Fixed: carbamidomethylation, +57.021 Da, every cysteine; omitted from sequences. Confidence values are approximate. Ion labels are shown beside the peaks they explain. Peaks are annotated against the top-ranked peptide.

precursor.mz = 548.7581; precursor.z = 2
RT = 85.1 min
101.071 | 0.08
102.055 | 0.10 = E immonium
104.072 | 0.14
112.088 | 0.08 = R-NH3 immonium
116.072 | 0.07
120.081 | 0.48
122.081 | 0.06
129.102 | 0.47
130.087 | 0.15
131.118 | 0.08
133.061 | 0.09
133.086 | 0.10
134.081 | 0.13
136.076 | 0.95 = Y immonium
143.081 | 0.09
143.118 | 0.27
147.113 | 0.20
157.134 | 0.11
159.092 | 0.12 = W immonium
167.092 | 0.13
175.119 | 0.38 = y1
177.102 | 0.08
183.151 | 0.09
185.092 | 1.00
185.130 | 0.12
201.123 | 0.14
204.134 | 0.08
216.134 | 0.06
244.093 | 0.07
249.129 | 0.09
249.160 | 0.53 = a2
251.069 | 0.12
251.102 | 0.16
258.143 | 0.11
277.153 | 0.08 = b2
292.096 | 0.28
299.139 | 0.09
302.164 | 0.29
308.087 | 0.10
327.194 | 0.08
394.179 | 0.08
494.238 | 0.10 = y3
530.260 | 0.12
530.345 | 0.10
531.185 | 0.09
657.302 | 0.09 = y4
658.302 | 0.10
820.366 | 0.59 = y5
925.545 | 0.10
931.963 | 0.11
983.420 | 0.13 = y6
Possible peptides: {"LYYYW[Trp->Kynurenin]ER": "90%"}
Chemical formula: C54H69N11O14; Calculated monoisotopic mass: 1095.5025 Da; Precursor mass error: -0.8 ppm; Share of listed intensity explained: 33%; Backbone bonds with an ion: 5 of 6

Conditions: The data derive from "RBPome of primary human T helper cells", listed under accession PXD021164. The sample comes from Homo sapiens. Sample details: material: CD4+ T helper cells (TH0 culture); treatment: UV crosslinking; extract: oligo-dT RNA interactome capture eluate, RNase treated. Proteins were proteolysed with trypsin. Fragmentation: HCD; instrument: Q Exactive HF.